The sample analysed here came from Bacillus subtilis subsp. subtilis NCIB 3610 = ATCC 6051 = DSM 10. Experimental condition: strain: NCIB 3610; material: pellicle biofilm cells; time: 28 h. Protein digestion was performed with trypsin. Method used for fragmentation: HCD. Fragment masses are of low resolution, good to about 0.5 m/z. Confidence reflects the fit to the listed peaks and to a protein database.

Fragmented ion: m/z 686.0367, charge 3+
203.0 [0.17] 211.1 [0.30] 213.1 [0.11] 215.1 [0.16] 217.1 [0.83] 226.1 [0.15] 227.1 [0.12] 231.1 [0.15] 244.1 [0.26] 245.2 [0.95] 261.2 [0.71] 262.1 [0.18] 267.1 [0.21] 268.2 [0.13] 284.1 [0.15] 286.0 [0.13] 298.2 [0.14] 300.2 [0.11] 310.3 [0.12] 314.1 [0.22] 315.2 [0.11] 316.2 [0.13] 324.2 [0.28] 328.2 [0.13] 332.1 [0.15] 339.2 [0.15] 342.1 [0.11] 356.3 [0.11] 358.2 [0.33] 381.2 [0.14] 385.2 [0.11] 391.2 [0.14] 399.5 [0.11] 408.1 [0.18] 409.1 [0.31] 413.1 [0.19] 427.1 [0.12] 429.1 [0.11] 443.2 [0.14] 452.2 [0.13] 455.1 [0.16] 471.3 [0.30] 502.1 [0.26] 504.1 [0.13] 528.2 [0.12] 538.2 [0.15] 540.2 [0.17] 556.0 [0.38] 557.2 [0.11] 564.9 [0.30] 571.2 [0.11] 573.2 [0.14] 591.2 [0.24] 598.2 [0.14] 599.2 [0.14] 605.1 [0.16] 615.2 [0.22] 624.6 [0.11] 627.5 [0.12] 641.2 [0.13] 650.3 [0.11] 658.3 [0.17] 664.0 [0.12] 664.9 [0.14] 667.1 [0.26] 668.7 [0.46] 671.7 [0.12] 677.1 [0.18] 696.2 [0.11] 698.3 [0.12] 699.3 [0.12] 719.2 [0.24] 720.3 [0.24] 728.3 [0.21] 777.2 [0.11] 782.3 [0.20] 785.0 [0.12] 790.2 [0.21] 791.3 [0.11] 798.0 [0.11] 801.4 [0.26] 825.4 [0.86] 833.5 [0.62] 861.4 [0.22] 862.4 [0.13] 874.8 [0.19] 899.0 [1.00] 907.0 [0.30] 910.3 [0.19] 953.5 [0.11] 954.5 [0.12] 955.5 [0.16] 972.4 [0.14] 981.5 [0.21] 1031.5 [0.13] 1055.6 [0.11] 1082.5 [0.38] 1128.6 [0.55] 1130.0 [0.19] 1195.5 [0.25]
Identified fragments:
391.2 → y(3)+
504.1 → y(4)+
591.2 → y(5)+
719.2 → y(6)+
790.2 → y(7)+
861.4 → y(8)+
1031.5 → y(10)+
1128.6 → y(11)+
564.9 → y(11)++
664.9 → y(13)++
245.2 → b(2)+
332.1 → b(3)+
502.1 → b(5)+
615.2 → b(6)+
728.3 → b(7)+
1195.5 → b(12)+
833.5 → b(17)++
217.1 → a(2)+
791.3 → y(7)+ M+1
862.4 → y(8)+ M+1
Best candidate: DESVAILTVPAVAAQSITDR
Confidence in the match: secure
Modifications: none | Chemical formula: C88H150N24O32 | Error: +1.7 ppm | Backbone bonds with an ion: 13 of 19 | From protein: Redox-sensing transcriptional repressor Rex (rex, O05521) | Position in protein: 145-164 | Observed mass: 2055.088 Da | Order not shown by the fragments: D1-E2, V4-A5, T8-V9, A11-V12, T18-R20